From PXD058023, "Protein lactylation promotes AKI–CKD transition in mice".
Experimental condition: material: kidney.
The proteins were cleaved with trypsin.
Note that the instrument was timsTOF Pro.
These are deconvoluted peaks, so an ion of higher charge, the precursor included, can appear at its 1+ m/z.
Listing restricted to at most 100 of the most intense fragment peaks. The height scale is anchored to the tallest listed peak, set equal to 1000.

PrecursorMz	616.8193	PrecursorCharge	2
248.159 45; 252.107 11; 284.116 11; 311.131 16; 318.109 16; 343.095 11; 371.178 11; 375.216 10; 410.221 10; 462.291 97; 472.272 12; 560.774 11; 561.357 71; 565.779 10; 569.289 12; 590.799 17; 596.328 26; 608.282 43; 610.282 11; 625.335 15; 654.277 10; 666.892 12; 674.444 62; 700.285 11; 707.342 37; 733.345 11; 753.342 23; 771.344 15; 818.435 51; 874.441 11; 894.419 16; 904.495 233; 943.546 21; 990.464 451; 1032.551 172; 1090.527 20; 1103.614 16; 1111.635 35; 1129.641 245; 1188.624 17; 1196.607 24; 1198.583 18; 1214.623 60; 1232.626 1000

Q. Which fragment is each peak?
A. 248.159 y2, 311.131 b3-H2O, 462.291 y3, 561.357 y4, 654.277 b6-H2O, 674.444 y5, 753.342 b7-H2O, 771.344 b7, 904.495 y7, 1032.551 y8, 1232.626 prec

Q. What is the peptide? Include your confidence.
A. EAQDDLVK[hydroxyisobutyryl]TK (probable, 90%)

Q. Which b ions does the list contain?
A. b7.

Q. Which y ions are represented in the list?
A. y2, y3, y4, y5, y7 and y8.

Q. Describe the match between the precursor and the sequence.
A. The theoretical m/z is 616.8221, which gives an error of -4.5 ppm.